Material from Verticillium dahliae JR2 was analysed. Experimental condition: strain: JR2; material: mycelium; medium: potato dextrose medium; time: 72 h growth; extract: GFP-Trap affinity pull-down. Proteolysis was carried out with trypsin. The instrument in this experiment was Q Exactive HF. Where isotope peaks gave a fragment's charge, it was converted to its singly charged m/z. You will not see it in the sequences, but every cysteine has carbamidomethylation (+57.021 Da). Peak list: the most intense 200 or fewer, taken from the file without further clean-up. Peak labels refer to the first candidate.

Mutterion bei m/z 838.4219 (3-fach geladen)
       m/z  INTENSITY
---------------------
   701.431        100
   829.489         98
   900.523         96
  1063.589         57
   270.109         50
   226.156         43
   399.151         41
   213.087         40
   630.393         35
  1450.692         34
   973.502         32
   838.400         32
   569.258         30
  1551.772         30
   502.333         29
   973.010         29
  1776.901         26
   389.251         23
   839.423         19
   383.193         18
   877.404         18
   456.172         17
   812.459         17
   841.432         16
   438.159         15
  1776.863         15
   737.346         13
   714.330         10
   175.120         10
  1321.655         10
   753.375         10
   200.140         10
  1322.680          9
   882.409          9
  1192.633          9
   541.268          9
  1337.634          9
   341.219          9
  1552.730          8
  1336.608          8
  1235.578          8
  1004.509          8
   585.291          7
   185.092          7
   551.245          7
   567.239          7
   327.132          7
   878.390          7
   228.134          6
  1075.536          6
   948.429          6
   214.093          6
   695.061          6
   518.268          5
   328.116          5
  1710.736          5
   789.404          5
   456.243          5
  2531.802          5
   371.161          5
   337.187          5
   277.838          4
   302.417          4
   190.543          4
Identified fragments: 175.120 [y1 +R]; 389.251 [y3 +TL]; 502.333 [y4 +L]; 630.393 [y5 +Q]; 701.431 [y6 +A]; 829.489 [y7 +Q]; 900.523 [y8 +A]; 1063.589 [y9 +Y]; 1192.633 [y10 +E]; 1321.655 [y11 +E]; 1551.772 [y13 +TE]; 1776.901 [y15 +PK]; 973.010 [y17++ +PA]; 383.193 [b4]; 569.258 [b6 +GE]; 737.346 [b8 +PA]; 1450.692 [b14]; 812.459 [y7-NH3]; 551.245 [b6-H2O]; 185.092 [internal PD-CO]; 213.087 [internal PD]; 226.156 [internal PK]; 270.109 [internal GPD]; 327.132 [internal GPDG]; 399.151 [internal PDGE]; 456.243 [internal PKTE]; 567.239 [internal PDGEPA]; 585.291 [internal PKTEE]; 714.330 [internal PKTEEE]; 214.093 [internal PD iso1]
Suggested sequence: LGPDGEPAPKTEEEYAQAQLTLR (0.99)
Modified residues: none | Share of listed intensity explained: 73% | Measured neutral mass: 2512.244 Da | Order taken from the database: L1-D4, G5-E6, P7-A8, P9-K10, T11-E12, T21-L22